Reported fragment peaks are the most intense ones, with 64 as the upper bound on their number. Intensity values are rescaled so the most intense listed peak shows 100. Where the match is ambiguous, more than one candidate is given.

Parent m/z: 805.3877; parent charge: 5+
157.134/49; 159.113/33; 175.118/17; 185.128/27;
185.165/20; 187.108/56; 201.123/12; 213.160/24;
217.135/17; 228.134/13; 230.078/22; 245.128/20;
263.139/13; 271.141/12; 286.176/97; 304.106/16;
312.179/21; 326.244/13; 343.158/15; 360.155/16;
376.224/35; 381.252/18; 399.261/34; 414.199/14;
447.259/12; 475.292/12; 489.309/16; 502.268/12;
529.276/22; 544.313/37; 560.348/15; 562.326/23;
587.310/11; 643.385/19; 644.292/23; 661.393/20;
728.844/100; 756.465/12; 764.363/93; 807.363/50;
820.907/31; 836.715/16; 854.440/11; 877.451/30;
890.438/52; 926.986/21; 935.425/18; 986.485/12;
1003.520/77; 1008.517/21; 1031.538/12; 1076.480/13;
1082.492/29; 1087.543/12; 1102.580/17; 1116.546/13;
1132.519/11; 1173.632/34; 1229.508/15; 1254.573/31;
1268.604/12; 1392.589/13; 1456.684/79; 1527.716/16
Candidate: AAFNSGKVDIVAINDPFIDLHYMVYM(ox)FQYDSTHGK
Estimated probability: 85%
Other candidates: none
Mods: oxidation on M26
Elemental formula: C184H268N44O54S2
Cleavages seen: 14 of 34
Neutral mass: 4021.902 Da
Order not shown by the fragments: A1-K7, V8-D9, I13-D15, P16-F17, I18-V24, S31-K35
Interpreted peaks:
187.108	y2-NH3
360.155	int. DPF
414.199	int. AIND
502.268	b10(2+)
529.276	y5
587.310	b12(2+)
644.292	y6
807.363	y7
836.715	y20(3+)
890.438	b9
935.425	y8
986.485	b10-NH3
1003.520	b10
1082.492	y9
1102.580	b11
1116.546	y28(3+)
1132.519	y18(2+)
1173.632	b12
1229.508	y10
1254.573	y20(2+)
1392.589	y11
Probably mixed in: SVVLYVILAPFDNEQSDLVHR (3+, m/z 805.43): y1 175.118, b3 286.176, y2 312.179, b4 399.261, b5 562.326, b6 661.393, y12 1456.684, y13 1527.716

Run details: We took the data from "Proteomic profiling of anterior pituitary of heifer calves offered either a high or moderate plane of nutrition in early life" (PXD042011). Derived from Bos taurus. Conditions of this sample: material: anterior pituitary; time: 21 weeks of age. The digestion used trypsin. MS instrument: Q Exactive HF | fragmentation: HCD.